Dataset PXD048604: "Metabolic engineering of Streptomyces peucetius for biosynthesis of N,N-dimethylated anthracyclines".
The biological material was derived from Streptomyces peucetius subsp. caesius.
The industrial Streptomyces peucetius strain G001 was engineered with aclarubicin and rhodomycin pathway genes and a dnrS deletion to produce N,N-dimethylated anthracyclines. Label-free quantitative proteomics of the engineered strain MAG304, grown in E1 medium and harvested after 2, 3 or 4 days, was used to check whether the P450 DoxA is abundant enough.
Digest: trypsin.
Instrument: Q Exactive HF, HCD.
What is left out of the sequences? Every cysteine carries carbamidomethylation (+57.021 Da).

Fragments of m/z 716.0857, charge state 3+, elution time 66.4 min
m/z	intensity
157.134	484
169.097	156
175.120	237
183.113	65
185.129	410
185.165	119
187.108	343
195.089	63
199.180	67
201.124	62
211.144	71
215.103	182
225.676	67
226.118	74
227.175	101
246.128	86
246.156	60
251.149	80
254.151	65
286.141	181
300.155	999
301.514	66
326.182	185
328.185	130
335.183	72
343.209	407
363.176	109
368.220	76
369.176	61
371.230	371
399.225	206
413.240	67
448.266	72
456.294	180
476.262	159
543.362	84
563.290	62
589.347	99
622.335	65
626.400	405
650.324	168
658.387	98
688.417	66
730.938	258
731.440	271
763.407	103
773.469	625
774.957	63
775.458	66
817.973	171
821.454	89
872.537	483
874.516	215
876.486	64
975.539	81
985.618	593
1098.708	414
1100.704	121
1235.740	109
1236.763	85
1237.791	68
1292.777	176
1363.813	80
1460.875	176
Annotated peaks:
| m/z | ion |
|---|---|
| 175.12 | y(1) |
| 246.16 | y(2) |
| 343.21 | y(3) |
| 456.29 | y(4) |
| 626.40 | y(6) |
| 773.47 | y(7) |
| 872.54 | y(8) |
| 985.62 | y(9) |
| 1098.71 | y(10) |
| 1292.78 | y(12) |
| 1363.81 | y(13) |
| 1460.88 | y(14) |
| 730.94 | y(14)^2 |
| 817.97 | y(16)^2 |
| 874.52 | y(17)^2 |
| 185.13 | b(2) |
| 300.16 | b(3) |
| 399.23 | b(4) |
| 326.18 | y(3)-17 |
| 157.13 | a(2) |
| 371.23 | a(4) |
| 169.10 | internal PA |
| 183.11 | internal LS-18 |
| 187.11 | internal DV-28 |
| 195.09 | internal GH |
| 199.18 | internal LL-28 |
| 201.12 | internal LS |
| 211.14 | internal LP |
| 215.10 | internal DV |
| 226.12 | internal PAG |
| 227.18 | internal LL |
| 251.15 | internal HL |
| 286.14 | internal ADV |
| 328.19 | internal DVL |
| 363.18 | internal PAGH |
| 476.26 | internal PAGHL |
| 589.35 | internal PAGHLL |
| 731.44 | y(14)^2+i |
Proposed peptide: LADVLSSPAGHLLVFGLLPAR - secure
Elemental formula: C100H164N26O26; Theoretical neutral mass: 2145.2310 Da; Intensity explained: 81%; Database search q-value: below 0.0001; Order not fixed by the main ion series: L1-A2, G10-H11, G16-L17